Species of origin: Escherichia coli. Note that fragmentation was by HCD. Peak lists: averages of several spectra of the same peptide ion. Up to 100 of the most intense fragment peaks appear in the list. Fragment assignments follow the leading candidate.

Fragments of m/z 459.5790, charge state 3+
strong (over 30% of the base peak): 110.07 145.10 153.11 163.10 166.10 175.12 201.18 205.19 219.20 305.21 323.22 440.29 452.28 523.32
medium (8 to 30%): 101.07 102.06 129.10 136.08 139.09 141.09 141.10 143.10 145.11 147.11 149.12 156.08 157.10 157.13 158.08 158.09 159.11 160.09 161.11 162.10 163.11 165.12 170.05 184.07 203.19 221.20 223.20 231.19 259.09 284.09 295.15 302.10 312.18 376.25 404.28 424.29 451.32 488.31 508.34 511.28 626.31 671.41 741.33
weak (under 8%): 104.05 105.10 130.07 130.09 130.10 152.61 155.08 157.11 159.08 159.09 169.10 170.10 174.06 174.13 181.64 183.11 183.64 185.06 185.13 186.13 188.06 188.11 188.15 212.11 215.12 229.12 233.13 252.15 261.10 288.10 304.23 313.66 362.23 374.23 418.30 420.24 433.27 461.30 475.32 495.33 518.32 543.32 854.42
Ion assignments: 101.07: imm. Q; 110.07: imm. H; 157.11: y_1-H2O; 158.09: y_1-NH3; 175.12: y_1; 212.11: y_3-NH3^2+; 295.15: y_2-NH3; 302.10: int(DDA); 305.21: whole tag; 312.18: y_2; 313.66: y_5^2+; 424.29: a_1; 452.28: b_1; 495.33: a_2; 511.28: y_4; 523.32: b_2; 626.31: y_5; 741.33: y_6; 854.42: y_7
Ranking:
* [iTRAQ8plex]-FALDDAQHR	confident, 99%
Theoretical neutral mass: 1375.7151 Da; Backbone bonds with an ion: 7 of 8; Order not shown by the fragments: A6-Q7